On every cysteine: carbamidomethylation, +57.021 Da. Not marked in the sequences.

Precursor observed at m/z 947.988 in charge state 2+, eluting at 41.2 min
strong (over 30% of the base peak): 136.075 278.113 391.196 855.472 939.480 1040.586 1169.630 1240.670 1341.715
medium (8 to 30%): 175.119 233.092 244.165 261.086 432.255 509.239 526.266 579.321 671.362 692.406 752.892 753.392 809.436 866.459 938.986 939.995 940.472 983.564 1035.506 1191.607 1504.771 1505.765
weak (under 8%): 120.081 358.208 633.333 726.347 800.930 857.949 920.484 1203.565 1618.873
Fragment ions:
175.12: y1 +R
432.26: y3 +KE
579.32: y4 +F
692.41: y5 +I
855.47: y6 +Y
983.56: y7 +K
1040.59: y8 +G
1169.63: y9 +E
1240.67: y10 +A
1341.72: y11 +T
671.36: y11++
1504.77: y12 +Y
752.89: y12++
809.44: y13++ +L
866.46: y14++ +N
278.11: b2 +YN
391.20: b3 +L
726.35: b6 +YTA
1203.57: b10
800.93: y13-NH3++
857.95: y14-NH3++
261.09: b2-NH3
938.99: p-H2O++
939.48: p-NH3++
120.08: imm. F
136.08: imm. Y
753.39: y12++ iso1
1505.77: y12 iso1
Proposed peptide: YNLYTAEGKYIFKER
Confidence: almost certain, 99%
Runners-up: nothing close
Modified residues: none
Elemental formula: C89H131N21O25
Monoisotopic mass: 1893.9625 Da
Bond coverage: 13 of 14
Source protein: Activating signal cointegrator 1 complex subunit 1 (ASCC1, Q8N9N2)
Protein positions: 323-337
Organism: Homo sapiens
Neutral mass: 1893.961 Da

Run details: The specimen is from Homo sapiens. Digestion of the proteins employed trypsin. Precursor fragmentation: HCD.